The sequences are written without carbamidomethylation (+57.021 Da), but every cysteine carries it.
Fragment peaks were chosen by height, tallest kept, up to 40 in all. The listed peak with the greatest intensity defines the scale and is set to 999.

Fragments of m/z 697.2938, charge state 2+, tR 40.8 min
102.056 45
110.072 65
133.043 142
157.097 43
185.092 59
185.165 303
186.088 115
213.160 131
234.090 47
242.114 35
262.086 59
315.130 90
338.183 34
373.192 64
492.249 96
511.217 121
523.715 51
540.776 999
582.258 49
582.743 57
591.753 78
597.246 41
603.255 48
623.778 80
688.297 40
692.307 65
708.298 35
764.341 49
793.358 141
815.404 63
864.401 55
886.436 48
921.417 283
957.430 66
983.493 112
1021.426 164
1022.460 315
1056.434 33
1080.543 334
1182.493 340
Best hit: MGPSPSEGAEM[Oxidation]ER
Chance of being right: 0.90
Chemical formula: C54H88N16O23S2 | Monoisotopic mass: 1392.5650 Da | Precursor mass error: +5.8 ppm | Explained intensity: 10% | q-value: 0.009 | Protein: LIM and SH3 domain protein 1 (LASP1, A0A8V1A7V7) | Species: Gallus gallus | Observed mass: 1392.573 Da | Order not shown by the fragments: M1-G2, P3-S4, P5-E7, G8-R13
Marked peaks: 102.056: immonium E | 511.217: y9 2+ | 603.255: y11 2+ | 688.297: prec-H2O 2+ | 708.298: y6 | 957.430: y9-CH4SO | 1021.426: y9

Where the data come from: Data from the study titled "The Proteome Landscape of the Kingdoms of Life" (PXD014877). Sample conditions: organism: Gallus gallus; fraction: high-pH fraction 7. Digestion was done with trypsin. Instrument used: Q Exactive. Fragmentation used: HCD.